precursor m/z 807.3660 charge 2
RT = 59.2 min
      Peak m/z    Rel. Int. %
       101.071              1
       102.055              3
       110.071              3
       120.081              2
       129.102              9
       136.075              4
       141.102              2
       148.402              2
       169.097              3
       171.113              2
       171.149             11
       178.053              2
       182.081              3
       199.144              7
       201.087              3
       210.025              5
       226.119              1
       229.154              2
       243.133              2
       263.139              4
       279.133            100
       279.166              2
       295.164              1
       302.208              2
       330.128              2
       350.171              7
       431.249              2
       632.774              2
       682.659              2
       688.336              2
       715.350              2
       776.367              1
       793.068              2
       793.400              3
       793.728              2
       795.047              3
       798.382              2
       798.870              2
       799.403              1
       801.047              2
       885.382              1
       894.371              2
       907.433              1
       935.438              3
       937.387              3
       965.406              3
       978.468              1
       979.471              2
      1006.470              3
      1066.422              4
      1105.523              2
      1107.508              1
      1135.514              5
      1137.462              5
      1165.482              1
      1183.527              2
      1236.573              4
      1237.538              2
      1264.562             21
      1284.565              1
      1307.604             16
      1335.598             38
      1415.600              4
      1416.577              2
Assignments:
279.133: y2
1335.598: b13
1264.562: b12
1307.604: a13
171.149: a2
350.171: y3
199.144: b2
1135.514: b11
1236.573: a12
1415.600: y13
136.075: imm(Y)
935.438: b9
1006.470: b10
169.097: int AP
182.081: y1
201.087: int AE
102.055: imm(E)
715.350: b7
141.102: int AP-28
330.128: int AEE
Ranking:
#1 VVGDGRMGYAEEAPY (very high)
Monoisotopic mass: 1612.7192 Da
Precursor mass error: -1.1 ppm
Explained intensity: 71%
Bond coverage: 8 of 14
Organism: Homo sapiens
Neutral mass: 1612.717 Da
Residues whose order the peaks leave open: G3-M7, G8-Y9

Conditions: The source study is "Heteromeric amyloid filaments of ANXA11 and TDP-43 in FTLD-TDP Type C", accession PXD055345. The sample was obtained from Homo sapiens. Sample conditions: material: prefrontal cortex, sarkosyl-insoluble filament extract; clinical group: FTLD-TDP type C; extract: sarkosyl-insoluble, chymotrypsin digest; fraction: 2. The proteins had been digested by chymotrypsin. The mass spectrometer used was Q Exactive Plus, with HCD as the fragmentation method.